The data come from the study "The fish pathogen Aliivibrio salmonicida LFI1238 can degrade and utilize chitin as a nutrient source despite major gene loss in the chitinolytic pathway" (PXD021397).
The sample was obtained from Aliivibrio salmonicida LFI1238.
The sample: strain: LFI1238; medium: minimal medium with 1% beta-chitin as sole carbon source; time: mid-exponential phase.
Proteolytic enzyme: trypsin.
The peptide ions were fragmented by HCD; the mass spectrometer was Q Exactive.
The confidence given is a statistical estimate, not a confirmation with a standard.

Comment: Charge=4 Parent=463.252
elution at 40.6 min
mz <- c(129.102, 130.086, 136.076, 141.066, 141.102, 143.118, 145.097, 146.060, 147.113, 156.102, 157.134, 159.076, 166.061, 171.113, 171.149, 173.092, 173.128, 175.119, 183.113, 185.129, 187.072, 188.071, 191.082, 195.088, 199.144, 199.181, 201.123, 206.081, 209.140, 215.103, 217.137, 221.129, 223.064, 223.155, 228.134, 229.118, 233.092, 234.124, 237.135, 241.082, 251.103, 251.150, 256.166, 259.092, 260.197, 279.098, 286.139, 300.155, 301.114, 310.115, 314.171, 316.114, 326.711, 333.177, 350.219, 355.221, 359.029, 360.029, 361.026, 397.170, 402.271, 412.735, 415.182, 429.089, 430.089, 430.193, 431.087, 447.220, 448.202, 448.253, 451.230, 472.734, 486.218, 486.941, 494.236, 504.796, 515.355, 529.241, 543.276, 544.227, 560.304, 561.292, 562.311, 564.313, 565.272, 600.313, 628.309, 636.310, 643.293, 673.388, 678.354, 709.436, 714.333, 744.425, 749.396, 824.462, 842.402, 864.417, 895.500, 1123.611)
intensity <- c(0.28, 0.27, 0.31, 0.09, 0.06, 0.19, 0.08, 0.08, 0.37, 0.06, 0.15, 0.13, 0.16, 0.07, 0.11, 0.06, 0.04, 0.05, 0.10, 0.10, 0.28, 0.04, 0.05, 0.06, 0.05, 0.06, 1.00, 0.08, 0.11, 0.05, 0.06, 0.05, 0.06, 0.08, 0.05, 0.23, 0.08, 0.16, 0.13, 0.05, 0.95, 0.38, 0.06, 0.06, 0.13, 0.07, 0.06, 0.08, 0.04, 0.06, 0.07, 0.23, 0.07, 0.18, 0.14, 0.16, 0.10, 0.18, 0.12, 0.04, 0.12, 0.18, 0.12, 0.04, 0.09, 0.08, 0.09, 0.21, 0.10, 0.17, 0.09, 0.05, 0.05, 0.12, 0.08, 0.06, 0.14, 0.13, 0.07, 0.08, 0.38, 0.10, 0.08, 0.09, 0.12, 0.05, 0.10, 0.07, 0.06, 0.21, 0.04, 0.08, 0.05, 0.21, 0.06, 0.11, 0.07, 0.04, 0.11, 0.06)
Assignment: DYIHVVDLADGHLAALK
ID confidence: confident, 99%
PTMs: none
Molecular formula: C84H132N22O25
Backbone bonds with an ion: 14 of 16
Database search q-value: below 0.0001
Organism: Aliivibrio salmonicida
Neutral mass: 1848.979 Da
Order not fixed by the main ion series: D1-Y2
Fragment assignments: y1-H2O at 129.102, y1-NH3 at 130.086, immonium Y at 136.076, y1 at 147.113, a2 at 251.103, LAA internal at 256.166, y2 at 260.197, b2 at 279.098, DLA internal at 300.155, DGH internal at 310.115, VVD internal at 314.171, y6 2+ at 326.711, IHV internal at 350.219, y7 2+ at 355.221, y4 at 402.271, y8 2+ at 412.735, DLAD internal at 415.182, y9 2+ at 448.253, HVVD internal at 451.230, y14 3+ at 486.941, y10 2+ at 504.796, y5 at 515.355, b4 at 529.241, y11 2+ at 562.311, a5 at 600.313, b5 at 628.309, y7 at 709.436, y8 at 824.462, b7 at 842.402, y9 at 895.500, y11 at 1123.611